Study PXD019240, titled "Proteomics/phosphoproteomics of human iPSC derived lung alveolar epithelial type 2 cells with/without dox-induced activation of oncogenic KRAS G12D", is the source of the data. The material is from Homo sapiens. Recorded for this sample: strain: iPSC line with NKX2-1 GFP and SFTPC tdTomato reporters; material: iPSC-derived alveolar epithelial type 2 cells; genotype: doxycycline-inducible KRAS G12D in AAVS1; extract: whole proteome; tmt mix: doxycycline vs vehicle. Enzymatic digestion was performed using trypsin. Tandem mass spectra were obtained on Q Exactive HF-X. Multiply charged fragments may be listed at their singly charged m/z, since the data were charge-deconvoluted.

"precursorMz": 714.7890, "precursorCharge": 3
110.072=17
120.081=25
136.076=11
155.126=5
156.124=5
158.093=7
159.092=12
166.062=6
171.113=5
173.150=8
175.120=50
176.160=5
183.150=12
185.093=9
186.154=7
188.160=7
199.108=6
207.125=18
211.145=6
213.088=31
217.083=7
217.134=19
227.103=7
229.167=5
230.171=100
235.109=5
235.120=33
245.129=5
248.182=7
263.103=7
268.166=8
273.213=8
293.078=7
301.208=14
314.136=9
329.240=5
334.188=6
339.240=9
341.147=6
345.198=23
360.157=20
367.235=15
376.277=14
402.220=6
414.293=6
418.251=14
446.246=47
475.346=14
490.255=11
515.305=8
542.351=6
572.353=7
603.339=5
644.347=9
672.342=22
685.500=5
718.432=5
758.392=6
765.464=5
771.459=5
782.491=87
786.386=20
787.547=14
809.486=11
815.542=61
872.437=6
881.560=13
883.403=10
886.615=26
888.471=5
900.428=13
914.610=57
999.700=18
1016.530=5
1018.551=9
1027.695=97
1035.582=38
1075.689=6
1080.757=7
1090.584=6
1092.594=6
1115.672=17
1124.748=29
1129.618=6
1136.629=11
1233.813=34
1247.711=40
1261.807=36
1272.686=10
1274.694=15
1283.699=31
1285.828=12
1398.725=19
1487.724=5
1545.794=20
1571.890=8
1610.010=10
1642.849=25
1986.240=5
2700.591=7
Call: (+229.16)-VK(+229.16)EVLPHVPLGVIQR
How sure: 99%
Molecular formula: C94[13C]8H174N24[15N]2O23 | Calculated monoisotopic mass: 2141.3454 Da | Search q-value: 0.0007 | From protein: Lipid droplet-regulating VLDL assembly factor AUP1 (AUP1, Q9Y679) | Location: 304-318 | Measured neutral mass: 2141.345 Da | Order not fixed by the main ion series: K2-E3, P9-L10, G11-Q14
Labelled peaks:
230.171 → intact tag
1027.695 → b5
782.491 → y7
815.542 → b3
914.610 → b4
175.120 → y1
1261.807 → b7
1233.813 → a7
1124.748 → b6
886.615 → a4
999.700 → a5
1115.672 → y10
110.072 → immonium H
367.235 → int(VPLG)
787.547 → a3
881.560 → y8
268.166 → int(PLG)
572.353 → y5
158.093 → y1-NH3
334.188 → int(PHV)
765.464 → y7-NH3
329.240 → b1